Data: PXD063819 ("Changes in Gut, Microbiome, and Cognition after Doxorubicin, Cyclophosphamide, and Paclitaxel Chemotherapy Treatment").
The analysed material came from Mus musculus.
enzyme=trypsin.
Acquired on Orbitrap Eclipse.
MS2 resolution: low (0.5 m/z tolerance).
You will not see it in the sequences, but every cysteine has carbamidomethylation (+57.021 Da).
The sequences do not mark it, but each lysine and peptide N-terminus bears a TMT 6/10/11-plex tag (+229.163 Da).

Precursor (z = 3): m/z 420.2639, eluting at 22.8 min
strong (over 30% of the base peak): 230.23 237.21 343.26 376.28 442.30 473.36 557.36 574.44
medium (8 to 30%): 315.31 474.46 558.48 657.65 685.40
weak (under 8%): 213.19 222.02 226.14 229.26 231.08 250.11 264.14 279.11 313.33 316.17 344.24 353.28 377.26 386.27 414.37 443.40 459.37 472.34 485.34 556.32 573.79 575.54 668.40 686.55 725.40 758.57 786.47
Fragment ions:
376.28: y_1
473.36: y_2
237.21: y_2^2
574.44: y_3
557.36: b_3
685.40: b_4
786.47: b_5
556.32: y_3-H2O
315.31: a_1
343.26: b_1 or b_4^2
442.30: b_2 or b_6^2
377.26: y_1 isotope
474.46: y_2 isotope
558.48: b_3 isotope
575.54: y_3 isotope
686.55: b_4 isotope
Proposed sequence: LVDQTPK
Match probability: 99%
Lower-ranked matches: none
Modifications: only the fixed ones
Chemical formula: C51[13C]8H101N11[15N]2O16
Calculated monoisotopic mass: 1257.7698 Da
Matched intensity: 79%
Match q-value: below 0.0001
Protein: Cadherin-17 (Cdh17, Q9R100)
Neutral mass: 1257.770 Da
Order not shown by the fragments: L1-D3